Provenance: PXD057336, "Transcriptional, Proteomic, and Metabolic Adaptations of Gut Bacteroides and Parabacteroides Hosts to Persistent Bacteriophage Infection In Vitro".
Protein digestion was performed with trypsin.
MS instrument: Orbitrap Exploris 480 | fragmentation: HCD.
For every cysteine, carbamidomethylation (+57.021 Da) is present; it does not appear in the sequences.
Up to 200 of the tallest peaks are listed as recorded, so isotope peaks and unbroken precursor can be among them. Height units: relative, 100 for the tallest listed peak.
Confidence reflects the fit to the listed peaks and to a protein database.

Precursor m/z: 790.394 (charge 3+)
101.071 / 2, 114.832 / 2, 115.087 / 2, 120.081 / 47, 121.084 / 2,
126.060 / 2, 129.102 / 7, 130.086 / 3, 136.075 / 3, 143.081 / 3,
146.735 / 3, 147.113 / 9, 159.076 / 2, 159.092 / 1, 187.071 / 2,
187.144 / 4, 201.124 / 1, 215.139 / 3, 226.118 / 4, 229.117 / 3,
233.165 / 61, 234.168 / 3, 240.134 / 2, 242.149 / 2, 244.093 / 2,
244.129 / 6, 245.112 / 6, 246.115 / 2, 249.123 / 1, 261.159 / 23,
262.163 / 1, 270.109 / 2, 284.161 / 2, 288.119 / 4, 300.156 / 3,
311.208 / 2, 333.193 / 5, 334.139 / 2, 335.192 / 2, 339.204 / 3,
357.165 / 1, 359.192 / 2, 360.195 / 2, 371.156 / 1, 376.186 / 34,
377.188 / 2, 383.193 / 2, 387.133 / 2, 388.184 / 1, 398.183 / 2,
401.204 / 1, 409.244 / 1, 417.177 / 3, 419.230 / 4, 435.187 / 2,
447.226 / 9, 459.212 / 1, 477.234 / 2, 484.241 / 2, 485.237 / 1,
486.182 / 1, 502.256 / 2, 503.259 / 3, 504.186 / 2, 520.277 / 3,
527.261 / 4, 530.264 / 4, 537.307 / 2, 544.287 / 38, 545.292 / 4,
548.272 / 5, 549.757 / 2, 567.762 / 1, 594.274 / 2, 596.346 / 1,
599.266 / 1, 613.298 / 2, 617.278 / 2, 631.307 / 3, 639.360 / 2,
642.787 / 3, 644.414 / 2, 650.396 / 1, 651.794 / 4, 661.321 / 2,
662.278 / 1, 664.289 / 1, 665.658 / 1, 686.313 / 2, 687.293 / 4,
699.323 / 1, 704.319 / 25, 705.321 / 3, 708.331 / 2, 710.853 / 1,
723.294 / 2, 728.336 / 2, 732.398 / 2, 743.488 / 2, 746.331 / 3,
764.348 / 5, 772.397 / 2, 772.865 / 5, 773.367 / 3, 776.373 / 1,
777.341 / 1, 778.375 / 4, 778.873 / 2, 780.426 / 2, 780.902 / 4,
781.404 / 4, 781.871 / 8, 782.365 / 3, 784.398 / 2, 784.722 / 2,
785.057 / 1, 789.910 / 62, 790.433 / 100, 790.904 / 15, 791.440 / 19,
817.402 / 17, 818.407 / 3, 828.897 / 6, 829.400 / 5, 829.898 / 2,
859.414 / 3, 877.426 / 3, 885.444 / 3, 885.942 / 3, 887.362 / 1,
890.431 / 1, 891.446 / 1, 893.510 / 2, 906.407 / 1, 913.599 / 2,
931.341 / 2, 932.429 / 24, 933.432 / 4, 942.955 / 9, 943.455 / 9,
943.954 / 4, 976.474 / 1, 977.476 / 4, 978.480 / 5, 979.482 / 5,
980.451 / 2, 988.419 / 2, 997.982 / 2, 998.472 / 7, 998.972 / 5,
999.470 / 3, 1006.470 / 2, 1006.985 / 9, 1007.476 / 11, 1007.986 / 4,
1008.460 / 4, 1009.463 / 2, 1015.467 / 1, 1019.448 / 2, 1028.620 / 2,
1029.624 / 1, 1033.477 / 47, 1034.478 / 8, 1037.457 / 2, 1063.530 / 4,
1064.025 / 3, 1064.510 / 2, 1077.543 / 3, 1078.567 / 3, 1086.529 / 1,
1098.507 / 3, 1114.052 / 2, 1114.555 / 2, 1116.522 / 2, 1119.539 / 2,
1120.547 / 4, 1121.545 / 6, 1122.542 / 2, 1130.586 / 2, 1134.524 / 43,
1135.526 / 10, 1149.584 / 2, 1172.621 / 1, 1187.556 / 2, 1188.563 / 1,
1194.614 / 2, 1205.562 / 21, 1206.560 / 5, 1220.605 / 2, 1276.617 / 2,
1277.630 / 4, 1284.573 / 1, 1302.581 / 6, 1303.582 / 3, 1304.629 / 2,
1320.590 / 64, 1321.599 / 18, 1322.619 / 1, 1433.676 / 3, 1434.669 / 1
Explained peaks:
| m/z | ion |
|---|---|
| 147.11 | y1 +K |
| 335.19 | y3 +ST |
| 780.43 | y7 |
| 893.51 | y8 +I |
| 778.38 | y14++ |
| 828.90 | y15++ +T |
| 885.44 | y16++ +I |
| 942.96 | y17++ +D |
| 1006.99 | y18++ +Q |
| 1063.53 | y19++ +L |
| 1114.05 | y20++ +T |
| 143.08 | b2 +AA |
| 244.13 | b3 +T |
| 129.10 | y1-H2O |
| 130.09 | y1-NH3 |
| 159.09 | y3-H2O++ |
| 997.98 | y18-H2O++ |
| 998.47 | y18-NH3++ |
| 226.12 | b3-H2O |
| 339.20 | b4-H2O |
| 115.09 | a2 |
| 784.40 | prec-H2O+++ |
| 784.72 | prec-NH3+++ |
| 101.07 | immonium Q |
| 120.08 | immonium F |
| 121.08 | immonium F M+1 |
| 778.87 | y14++ M+1 |
| 785.06 | prec-NH3+++ M+1 |
| 829.40 | y15++ M+1 |
| 829.90 | y15++ M+2 |
| 885.94 | y16++ M+1 |
| 943.46 | y17++ M+1 |
| 943.95 | y17++ M+2 |
| 998.97 | y18-NH3++ M+1 |
| 999.47 | y18-NH3++ M+2 |
| 1064.03 | y19++ M+1 |
| 1114.56 | y20++ M+1 |
Putative peptide: AATLQDITCDSDGKIANFISTK
Match probability: 0.90
Modified residues: only the fixed ones | Calculated mass: 2368.1580 Da | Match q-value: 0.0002 | From protein: Biosynthetic arginine decarboxylase (speA, A0A412YLS2) | Protein positions: 491-512 | Measured neutral mass: 2368.160 Da | Residues whose order the peaks leave open: C9-K14, A16-I19, S20-T21
Likely co-fragmented peptide: FLDATTDICPNWK, charge 2, m/z 790.87; its peaks: b2 261.16, y2 333.19, b3 376.19, b4 447.23, y4 544.29, b5 548.27, y5 704.32, b7 764.35, y6 817.40, b8 877.43, y7 932.43, y8 1033.48, b9 1037.46, y9 1134.52, y10 1205.56, y11 1320.59, y12 1433.68